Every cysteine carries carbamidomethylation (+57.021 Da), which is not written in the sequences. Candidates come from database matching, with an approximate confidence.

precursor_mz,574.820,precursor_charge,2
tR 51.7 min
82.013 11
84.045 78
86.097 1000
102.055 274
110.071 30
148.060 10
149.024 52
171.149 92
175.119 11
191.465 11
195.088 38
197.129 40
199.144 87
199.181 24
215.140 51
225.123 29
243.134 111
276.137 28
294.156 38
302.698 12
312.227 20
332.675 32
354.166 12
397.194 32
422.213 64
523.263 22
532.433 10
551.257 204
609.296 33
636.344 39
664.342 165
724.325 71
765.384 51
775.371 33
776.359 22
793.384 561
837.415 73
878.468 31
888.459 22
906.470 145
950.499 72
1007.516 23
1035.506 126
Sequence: VVIIDEFTGR (prob. 99%)
Molecular formula: C52H85N13O16
Monoisotopic mass: 1147.6237 Da
Explained intensity: 47%
Bond coverage: 5 of 9
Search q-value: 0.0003
Precursor neutral mass: 1147.625 Da
Stretches of unproven order: E6-G9
Peak identities: 86.10 [immonium L/I] | 102.06 [immonium E] | 171.15 [a2] | 199.14 [b2] | 84.05 [immonium E-H2O] | 837.42 [y7] | 950.50 [y8] | 724.33 [y6] | 609.30 [y5] | 312.23 [b3] | 175.12 [y1]

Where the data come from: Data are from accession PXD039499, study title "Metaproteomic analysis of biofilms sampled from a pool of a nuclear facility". Sample conditions: organism: biofilm bacterial community (Sphingomonas, Caulobacter, Acidovorax); material: biofilm scraped from pool wall; setting: storage pool for radioactive materials in a nuclear facility. Proteolysis was carried out with trypsin. Data were collected on Q Exactive HF.